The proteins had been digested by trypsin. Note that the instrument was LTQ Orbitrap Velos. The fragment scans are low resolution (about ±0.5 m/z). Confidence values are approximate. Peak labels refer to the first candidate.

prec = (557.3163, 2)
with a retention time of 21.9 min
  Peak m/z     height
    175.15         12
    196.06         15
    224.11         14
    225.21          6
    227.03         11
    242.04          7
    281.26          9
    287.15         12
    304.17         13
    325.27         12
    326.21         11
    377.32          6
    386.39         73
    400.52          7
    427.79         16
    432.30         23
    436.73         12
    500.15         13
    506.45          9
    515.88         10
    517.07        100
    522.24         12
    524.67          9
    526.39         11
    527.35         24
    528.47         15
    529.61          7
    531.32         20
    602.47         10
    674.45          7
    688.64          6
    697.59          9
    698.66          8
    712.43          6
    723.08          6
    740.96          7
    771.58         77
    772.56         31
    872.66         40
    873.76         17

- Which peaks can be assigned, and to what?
  y1 +R 175.15
y2 +E 304.17
y3 +K 432.30
y5 +EI 674.45
y6 +P 771.58
y6++ 386.39
y7 +T 872.66
y7++ 436.73
b2 +QL 242.04
y2-NH3 287.15
y4-H2O 527.35
y6-H2O++ 377.32
y7-H2O++ 427.79
b2-H2O 224.11
b3-H2O 325.27
y6 isotope 772.56
y7 isotope 873.76

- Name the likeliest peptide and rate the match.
  QLTPEIKER (99%)

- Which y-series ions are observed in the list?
  y1, y2, y3, y5, y6 and y7.